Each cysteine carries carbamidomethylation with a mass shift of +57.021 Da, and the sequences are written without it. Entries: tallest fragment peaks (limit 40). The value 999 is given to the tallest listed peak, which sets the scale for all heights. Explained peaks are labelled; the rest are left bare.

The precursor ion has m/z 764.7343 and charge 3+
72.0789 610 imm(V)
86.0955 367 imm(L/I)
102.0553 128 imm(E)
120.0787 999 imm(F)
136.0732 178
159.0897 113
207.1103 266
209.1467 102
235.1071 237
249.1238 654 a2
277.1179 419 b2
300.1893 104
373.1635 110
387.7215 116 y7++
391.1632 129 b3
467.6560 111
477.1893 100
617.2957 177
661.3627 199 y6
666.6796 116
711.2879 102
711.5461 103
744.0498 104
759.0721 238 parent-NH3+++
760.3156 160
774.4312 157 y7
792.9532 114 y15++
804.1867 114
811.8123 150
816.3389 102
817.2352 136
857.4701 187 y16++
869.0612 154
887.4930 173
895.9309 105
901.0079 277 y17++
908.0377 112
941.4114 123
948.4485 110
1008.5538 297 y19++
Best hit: FENTSEALEAVTLLIDSKPSK
Probability: 0.90
Not ruled out: none close
PTMs: none
Formula: C101H166N24O36
Precursor error: -3.7 ppm
Explained intensity: 59%
Cleavages seen: 7 of 20
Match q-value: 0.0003
Protein: Nucleolar protein 58 (L484_010238, W9R469)
Protein positions: 50-70
Neutral mass: 2291.181 Da

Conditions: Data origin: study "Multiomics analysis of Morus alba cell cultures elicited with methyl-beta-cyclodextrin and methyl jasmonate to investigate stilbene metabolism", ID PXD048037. The sample under study is from Morus alba. For digestion, trypsin was used. Instrument and fragmentation method: 6550 iFunnel Q-TOF LC/MS, CID.